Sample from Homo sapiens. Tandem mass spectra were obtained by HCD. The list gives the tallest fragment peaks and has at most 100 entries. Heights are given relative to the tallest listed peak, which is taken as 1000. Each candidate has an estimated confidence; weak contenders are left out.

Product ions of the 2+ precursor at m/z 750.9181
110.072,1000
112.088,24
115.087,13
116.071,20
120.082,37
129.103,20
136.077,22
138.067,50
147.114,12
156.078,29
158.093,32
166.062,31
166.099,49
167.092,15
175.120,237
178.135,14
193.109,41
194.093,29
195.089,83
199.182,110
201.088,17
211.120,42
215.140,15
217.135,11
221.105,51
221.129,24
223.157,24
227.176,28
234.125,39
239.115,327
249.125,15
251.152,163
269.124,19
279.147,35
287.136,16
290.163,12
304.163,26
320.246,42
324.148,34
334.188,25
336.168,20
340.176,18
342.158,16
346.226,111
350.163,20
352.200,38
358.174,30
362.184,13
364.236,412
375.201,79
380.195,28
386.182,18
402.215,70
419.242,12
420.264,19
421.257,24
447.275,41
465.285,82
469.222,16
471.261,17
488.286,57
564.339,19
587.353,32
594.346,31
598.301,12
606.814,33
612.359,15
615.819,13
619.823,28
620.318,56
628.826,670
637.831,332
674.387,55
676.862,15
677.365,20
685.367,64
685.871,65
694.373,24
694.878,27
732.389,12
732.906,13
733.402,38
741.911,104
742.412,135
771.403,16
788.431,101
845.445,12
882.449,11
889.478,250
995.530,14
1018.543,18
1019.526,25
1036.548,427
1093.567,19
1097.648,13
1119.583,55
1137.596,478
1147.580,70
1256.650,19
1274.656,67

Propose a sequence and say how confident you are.
1) ILHTFTNSVIAER: 0.99

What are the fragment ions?
imm H 110.072 | y_11-H2O²⁺ 628.826 | y_10 1137.596 | y_9 1036.548 | b_3 364.236 | y_11²⁺ 637.831 | HT internal 239.115 | y_8 889.478 | y_1 175.120 | LH internal 251.152 | p-H2O²⁺ isotope 742.412 | b_3-H2O 346.226 | a_2 199.182 | p-H2O²⁺ 741.911 | y_7 788.431 | b_4 465.285 | y_3 375.201 | y_11 1274.656 | y_12-H2O²⁺ isotope 685.871 | y_12-H2O²⁺ 685.367 | y_4 488.286 | y_6 674.387 | y_10-H2O 1119.583 | HT-H2O internal 221.105 | HT-CO internal 211.120 | b_4-H2O 447.275 | LHT internal 352.200 | imm F 120.082 | y_5 587.353 | y_1-NH3 158.093 | b_5-H2O 594.346 | y_3-NH3 358.174 | b_2 227.176 | y_12²⁺ isotope 694.878 | y_2 304.163 | LHT-H2O internal 334.188 | y_9-NH3 1019.526 | y_12²⁺ 694.373 | imm R-NH3 112.088 | TF-CO internal 221.129 | LH-CO internal 223.157 | y_11-H2O 1256.650 | y_9-H2O 1018.543 | HTF internal 386.182 | y_4-NH3 471.261 | AE internal 201.088 | y_2-NH3 287.136 | y_7-NH3 771.403 | TF internal 249.125 | b_5 612.359 | b_9-H2O 995.530

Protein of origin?
Cytochrome P450 4V2 (CYP4V2, Q6ZWL3), residues 260 to 272.

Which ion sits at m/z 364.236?
m/z 364.236 is due to b_3, that is, the first 3 residues (ILH), charge 1+.

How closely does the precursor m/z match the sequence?
The error is +8.0 ppm relative to the theoretical m/z of 750.9121.

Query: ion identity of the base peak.
The signal at m/z 110.072 is annotated imm H: the immonium ion of histidine.